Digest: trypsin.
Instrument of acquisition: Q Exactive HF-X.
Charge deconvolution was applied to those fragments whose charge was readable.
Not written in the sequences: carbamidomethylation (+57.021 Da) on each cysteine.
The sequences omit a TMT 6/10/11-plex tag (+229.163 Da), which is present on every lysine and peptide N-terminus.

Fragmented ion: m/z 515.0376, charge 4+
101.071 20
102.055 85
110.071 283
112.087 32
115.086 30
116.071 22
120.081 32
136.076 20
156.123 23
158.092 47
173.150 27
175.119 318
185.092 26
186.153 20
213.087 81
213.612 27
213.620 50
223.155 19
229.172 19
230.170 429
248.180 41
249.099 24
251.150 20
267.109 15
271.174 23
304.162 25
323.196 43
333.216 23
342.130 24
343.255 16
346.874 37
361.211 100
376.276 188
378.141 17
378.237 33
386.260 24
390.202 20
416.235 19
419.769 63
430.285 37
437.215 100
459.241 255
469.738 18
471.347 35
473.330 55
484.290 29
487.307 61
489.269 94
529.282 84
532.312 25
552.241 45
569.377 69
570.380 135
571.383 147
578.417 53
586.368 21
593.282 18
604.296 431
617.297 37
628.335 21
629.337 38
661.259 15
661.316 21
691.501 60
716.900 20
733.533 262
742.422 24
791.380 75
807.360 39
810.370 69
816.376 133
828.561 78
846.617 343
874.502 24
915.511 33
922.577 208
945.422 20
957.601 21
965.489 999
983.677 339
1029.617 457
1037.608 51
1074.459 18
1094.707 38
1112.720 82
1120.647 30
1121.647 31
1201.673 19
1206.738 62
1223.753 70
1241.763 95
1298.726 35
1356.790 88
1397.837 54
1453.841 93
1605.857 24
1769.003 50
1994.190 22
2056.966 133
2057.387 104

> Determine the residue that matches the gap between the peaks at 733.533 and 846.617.
The gap is 113.084, which matches leucine or isoleucine (L/I), residue mass 113.084.

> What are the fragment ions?
101.07 Q immonium, 102.06 E immonium, 110.07 H immonium, 230.17 whole tag, 333.22 a1, 342.13 internal-PDE, 361.21 b1, 376.28 y1, 489.27 b2, 604.30 b3, 733.53 y2, 816.38 b5, 846.62 y3, 945.42 b6, 983.68 y4, 1074.46 b7, 1094.71 y5-H2O, 1112.72 y5, 1223.75 y6-H2O, 1241.76 y6, 1356.79 y7, 1453.84 y8

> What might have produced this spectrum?
MQDPDEEHLKK
Confidence: very strong, 99%

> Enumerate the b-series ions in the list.
b1, b2, b3, b5, b6 and b7.

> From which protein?
PDZ and LIM domain protein 7 (PDLIM7, Q9NR12), residues 179 to 189.